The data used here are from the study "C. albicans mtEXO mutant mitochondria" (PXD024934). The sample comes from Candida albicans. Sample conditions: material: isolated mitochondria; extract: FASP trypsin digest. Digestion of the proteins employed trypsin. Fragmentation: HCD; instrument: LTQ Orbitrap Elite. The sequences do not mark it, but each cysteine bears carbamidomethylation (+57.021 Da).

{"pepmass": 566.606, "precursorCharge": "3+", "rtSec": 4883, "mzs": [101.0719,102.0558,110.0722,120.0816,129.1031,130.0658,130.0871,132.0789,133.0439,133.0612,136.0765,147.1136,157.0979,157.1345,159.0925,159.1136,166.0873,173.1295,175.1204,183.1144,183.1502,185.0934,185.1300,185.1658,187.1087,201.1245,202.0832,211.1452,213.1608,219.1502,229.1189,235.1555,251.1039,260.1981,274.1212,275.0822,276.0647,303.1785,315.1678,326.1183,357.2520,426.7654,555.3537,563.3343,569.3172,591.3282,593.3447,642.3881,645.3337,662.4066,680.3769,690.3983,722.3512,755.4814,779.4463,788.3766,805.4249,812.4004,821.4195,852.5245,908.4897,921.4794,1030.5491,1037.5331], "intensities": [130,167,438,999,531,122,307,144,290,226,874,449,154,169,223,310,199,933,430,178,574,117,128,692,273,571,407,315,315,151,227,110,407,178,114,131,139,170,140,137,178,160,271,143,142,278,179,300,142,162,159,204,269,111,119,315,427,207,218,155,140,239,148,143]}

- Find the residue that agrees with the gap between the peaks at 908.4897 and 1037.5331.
  Observed difference: 129.0434. Matching residue: glutamate (E). Residue mass: 129.0426.

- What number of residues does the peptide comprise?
  13 residues long.

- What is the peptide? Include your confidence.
  #1 SLNCWEEVETFKR: very high

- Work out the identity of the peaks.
  175.12 → y1
680.38 → y5
779.45 → y6
908.49 → y7
1037.53 → y8
201.12 → b2
315.17 → b3
183.11 → b2-H2O
173.13 → a2
102.06 → imm(E)
120.08 → imm(F)
133.04 → imm(C(cam))
159.09 → imm(W)

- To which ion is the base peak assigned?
  For m/z 120.0816, the assignment is imm(F): the immonium ion of phenylalanine.